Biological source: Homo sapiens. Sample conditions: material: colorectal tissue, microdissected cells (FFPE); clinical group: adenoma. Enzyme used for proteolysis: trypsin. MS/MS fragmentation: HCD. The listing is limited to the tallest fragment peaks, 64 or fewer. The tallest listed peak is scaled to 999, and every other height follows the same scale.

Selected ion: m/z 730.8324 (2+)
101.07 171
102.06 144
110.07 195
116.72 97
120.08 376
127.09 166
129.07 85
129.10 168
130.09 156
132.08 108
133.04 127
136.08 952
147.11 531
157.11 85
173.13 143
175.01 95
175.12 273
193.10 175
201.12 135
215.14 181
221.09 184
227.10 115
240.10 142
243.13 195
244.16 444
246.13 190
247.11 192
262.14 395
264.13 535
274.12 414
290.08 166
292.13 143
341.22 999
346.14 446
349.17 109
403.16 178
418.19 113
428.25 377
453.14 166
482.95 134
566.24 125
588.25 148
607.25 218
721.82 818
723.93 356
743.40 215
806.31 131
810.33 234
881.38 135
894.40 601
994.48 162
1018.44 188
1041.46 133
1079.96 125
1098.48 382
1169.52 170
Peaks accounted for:
y_1 +K 147.11
y_2 +N[Deamidated] 262.14
y_3 +S 349.17
y_5 +EE 607.25
y_8 +STV 894.40
y_9 +F 1041.46
y_10 +G 1098.48
y_11 +A 1169.52
b_2 +QY 292.13
y_1-H2O 129.10
y_1-NH3 130.09
b_2-H2O 274.12
b_3-NH3 346.14
b_4-NH3 403.16
a_1 101.07
a_2 264.13
precursor-H2O^2 721.82
internal-AG 129.07
imm. E 102.06
imm. F 120.08
imm. Y 136.08
Leading candidate: QYAGFSTVEESN[Deamidated]K - 0.99
Mods: deamidation on N12 | Formula: C63H93N15O25 | Calculated monoisotopic mass: 1459.6467 Da | Mass error: +2.4 ppm | Matched intensity: 50% | Organism: Homo sapiens | Measured neutral mass: 1459.650 Da | Order not shown by the fragments: Q1-Y2, S6-V8